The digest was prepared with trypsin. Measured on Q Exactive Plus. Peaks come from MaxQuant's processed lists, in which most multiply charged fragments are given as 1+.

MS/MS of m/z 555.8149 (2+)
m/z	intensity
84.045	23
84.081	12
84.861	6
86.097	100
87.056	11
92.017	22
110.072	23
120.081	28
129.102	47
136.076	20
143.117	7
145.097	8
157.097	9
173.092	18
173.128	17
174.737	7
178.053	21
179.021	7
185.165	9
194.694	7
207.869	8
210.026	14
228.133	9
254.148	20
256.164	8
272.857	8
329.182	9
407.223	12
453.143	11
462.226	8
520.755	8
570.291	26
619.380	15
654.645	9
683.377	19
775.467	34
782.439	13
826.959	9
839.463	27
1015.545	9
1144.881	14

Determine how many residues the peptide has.
10 residues in total.

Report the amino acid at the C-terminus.
K, lysine.

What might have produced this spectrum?
ATVGVIYM[Oxidation]LK
Confidence: firm, 99%
Next best: n/a

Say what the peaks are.
86.10  L/I immonium
129.10  y1-H2O
775.47  y7-CH4SO
839.46  y7
570.29  y4
254.15  b3-H2O
136.08  Y immonium
683.38  y5
173.09  b2
619.38  y5-CH4SO
782.44  y6
407.22  y3
84.08  K-NH3 immonium
329.18  b4
256.16  internal VGV
145.10  a2

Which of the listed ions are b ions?
b2 and b4.

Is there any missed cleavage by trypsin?
None were missed.

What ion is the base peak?
mz=86.097; ion=L/I immonium; description=the immonium ion of leucine or isoleucine

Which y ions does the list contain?
y3, y4, y5, y6 and y7.